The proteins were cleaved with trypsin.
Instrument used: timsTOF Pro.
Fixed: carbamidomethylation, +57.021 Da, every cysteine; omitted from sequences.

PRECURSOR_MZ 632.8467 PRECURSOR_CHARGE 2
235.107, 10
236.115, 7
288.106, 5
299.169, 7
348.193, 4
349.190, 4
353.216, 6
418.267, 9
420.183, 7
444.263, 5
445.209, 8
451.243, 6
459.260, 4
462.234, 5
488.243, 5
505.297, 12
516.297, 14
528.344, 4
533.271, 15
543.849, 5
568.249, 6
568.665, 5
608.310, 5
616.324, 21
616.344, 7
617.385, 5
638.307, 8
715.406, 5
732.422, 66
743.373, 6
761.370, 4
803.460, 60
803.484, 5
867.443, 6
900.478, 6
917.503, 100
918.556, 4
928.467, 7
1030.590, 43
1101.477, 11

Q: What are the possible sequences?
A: YAINAVQSSLAK
Confidence: very strong

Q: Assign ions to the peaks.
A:
b2	235.107
AIN internal	299.169
b3	348.193
y4	418.267
b4-NH3	445.209
y9^2+	459.260
b4	462.234
y5	505.297
b5	533.271
y6-NH3	616.324
y7-NH3	715.406
y7	732.422
b7-NH3	743.373
y8	803.460
y9-NH3	900.478
y9	917.503
y10	1030.590